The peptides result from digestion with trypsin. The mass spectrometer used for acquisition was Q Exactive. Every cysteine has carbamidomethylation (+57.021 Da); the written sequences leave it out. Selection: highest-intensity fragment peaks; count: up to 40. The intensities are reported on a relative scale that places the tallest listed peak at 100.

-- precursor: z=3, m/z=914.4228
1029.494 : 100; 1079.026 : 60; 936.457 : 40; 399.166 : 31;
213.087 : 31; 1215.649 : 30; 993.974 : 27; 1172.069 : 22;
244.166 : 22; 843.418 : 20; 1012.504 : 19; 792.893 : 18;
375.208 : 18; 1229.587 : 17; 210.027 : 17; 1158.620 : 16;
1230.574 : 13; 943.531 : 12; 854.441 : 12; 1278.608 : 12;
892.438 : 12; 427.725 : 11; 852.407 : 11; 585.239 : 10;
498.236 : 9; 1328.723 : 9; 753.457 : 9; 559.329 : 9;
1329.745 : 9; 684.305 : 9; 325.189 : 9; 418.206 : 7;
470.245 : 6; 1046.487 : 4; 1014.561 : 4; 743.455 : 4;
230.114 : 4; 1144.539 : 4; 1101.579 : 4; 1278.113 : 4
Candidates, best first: {"DAPDWVADWTGFRPDSAPPIEGGER": "confident"}
Formula: C122H173N33O40
Calculated mass: 2740.2518 Da
Matched intensity: 67%
Bonds covered: 12 of 24
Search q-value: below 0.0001
Peak identities:
* 418.206 = y_4
* 854.441 = y_8
* 427.725 = y_8(2+)
* 1012.504 = y_10
* 792.893 = y_15(2+)
* 843.418 = y_16(2+)
* 936.457 = y_17(2+)
* 993.974 = y_18(2+)
* 1029.494 = y_19(2+)
* 1079.026 = y_20(2+)
* 1172.069 = y_21(2+)
* 1229.587 = y_22(2+)
* 1278.113 = y_23(2+)
* 852.407 = y_23(3+)
* 585.239 = b_5
* 684.305 = b_6
* 498.236 = y_10-17(2+)
* 213.087 = internal-PD
* 399.166 = internal-PDW
Apparently also in the isolation window: ITQPTLVAVGTTDDIGGSAAELAALMPK [z=3] - y_2 244.166, y_3 375.208, y_5 559.329, y_7 743.455, b_7 753.457, y_9 943.531, y_12 1158.620, y_13 1215.649, y_14 1328.723